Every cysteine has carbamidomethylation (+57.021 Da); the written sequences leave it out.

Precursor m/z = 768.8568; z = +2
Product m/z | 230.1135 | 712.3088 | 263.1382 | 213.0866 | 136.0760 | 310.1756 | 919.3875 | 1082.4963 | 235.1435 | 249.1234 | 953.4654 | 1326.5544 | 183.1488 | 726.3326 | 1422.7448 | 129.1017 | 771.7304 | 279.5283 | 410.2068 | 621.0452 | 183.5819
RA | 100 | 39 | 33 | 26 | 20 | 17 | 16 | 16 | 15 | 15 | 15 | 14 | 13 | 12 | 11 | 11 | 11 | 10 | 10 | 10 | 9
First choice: LPDEENLTADEYK
Match probability: 99%
PTMs: none | Theoretical neutral mass: 1535.6991 Da | Error: -0.1 ppm | Bonds covered: 6 of 12 | Precursor neutral mass: 1535.699 Da | Order taken from the database: D3-E4, N6-L7, T8-E11, Y12-K13
Labelled peaks: 310.1756: y2 +YK, 726.3326: y6, 953.4654: y8 +NL, 1082.4963: y9 +E, 1326.5544: y11 +DE, 712.3088: y12^2 +P, 129.1017: y1-18, 183.1488: a2, 136.0760: imm(Y)

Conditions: Origin (species): Physcomitrium patens. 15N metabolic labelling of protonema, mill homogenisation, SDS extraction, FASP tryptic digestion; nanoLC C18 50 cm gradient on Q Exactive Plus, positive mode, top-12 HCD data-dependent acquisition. Sample details: material: protonema; treatment: low light; mixed genotypes: wild type background (plastid roGFP2 sensor line) and gr1 knockout. Enzyme used for proteolysis: trypsin. The fragments were produced by HCD.